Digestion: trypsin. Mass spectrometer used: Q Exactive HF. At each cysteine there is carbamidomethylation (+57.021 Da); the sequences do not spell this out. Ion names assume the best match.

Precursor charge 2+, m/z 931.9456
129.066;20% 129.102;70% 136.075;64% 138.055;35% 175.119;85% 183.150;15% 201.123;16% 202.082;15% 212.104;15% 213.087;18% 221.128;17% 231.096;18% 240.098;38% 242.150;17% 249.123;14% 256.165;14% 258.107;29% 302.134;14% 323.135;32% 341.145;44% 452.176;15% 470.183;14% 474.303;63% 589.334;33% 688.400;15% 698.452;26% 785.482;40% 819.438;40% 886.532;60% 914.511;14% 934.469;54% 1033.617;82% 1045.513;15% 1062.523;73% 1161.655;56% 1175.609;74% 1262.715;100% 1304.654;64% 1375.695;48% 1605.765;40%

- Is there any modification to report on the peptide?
  No, none.

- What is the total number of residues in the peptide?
  16 residues.

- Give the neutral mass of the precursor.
  1861.877 Da, obtained as 2 × (m/z − 1.00728).

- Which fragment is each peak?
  [(175.119, "y1 +R"), (474.303, "y4 +SIV"), (589.334, "y5 +D"), (688.400, "y6 +V"), (819.438, "y7 +M"), (934.469, "y8 +D"), (1062.523, "y9 +Q"), (1175.609, "y10 +L"), (1304.654, "y11 +E"), (1375.695, "y12 +A"), (1605.765, "y14 +TE"), (258.107, "b2 +EQ"), (1045.513, "y9-NH3"), (240.098, "b2-H2O"), (341.145, "b3-H2O"), (470.183, "b4-H2O"), (201.123, "int(SI)"), (213.087, "int(TE-H2O)"), (231.096, "int(TE)"), (242.150, "int(LQ)"), (302.134, "int(TEA)")]

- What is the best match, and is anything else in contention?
  EQTEAELQDMVDSIVR
Est. probability: 99%

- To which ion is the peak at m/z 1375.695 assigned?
  The peak at m/z 1375.695 is y12: the last 12 residues (AELQDMVDSIVR), charge 1+.